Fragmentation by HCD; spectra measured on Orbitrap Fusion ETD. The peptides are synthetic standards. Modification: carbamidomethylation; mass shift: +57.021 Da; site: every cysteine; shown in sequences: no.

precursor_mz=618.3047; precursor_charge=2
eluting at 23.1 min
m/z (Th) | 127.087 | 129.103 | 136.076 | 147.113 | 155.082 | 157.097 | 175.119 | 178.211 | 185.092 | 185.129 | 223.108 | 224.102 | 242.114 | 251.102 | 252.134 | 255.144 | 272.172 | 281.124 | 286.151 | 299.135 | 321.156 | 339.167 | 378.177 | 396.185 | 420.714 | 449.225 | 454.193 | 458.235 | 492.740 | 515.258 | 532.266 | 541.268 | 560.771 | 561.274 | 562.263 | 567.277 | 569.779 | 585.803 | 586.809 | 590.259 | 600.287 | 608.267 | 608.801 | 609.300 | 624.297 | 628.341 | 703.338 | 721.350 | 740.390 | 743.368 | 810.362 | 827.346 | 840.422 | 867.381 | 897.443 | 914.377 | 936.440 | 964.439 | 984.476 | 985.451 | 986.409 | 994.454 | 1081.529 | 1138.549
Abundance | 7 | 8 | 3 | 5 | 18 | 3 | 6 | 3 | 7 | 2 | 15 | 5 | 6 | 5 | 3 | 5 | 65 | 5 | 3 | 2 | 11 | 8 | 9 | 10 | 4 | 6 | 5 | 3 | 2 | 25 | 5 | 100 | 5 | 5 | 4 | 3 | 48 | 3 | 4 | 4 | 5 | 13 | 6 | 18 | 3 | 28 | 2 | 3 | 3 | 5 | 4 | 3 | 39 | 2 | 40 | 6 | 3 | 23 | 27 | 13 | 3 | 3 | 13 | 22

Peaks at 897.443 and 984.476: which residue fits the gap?
Between the peaks lies a gap of 87.033, matching serine (S), for which the residue mass is 87.032.

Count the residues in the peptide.
Residue count: 13.

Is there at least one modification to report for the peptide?
No, none to report.

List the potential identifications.
1. PGPSGPDLGGEPR: almost certain, 99%

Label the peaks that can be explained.
y1	175.12
y2	272.17
y4	458.24
y5	515.26
y6	628.34
y7	743.37
y8	840.42
y8++	420.71
y9	897.44
y9++	449.23
y10	984.48
y10++	492.74
y11	1081.53
y11++	541.27
y12	1138.55
y12++	569.78
b2	155.08
b3	252.13
b4	339.17
b5	396.19
b7	608.27
b8	721.35
b11	964.44
y2-NH3	255.14
y11-H2O++	532.27
y12-H2O++	560.77
b4-H2O	321.16
b5-H2O	378.18
b7-H2O	590.26
b8-H2O	703.34
a2	127.09
a11	936.44
precursor-H2O++	609.30
int PS-CO	157.10
int PS	185.09
int GPS-H2O	224.10
int GPS	242.11
int GPSG	299.14
int PSGPD	454.19
int PSGPDL	567.28
y12-H2O++ M+1	561.27

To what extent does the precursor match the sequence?
m/z (calc) = 618.3044; error = +0.5 ppm.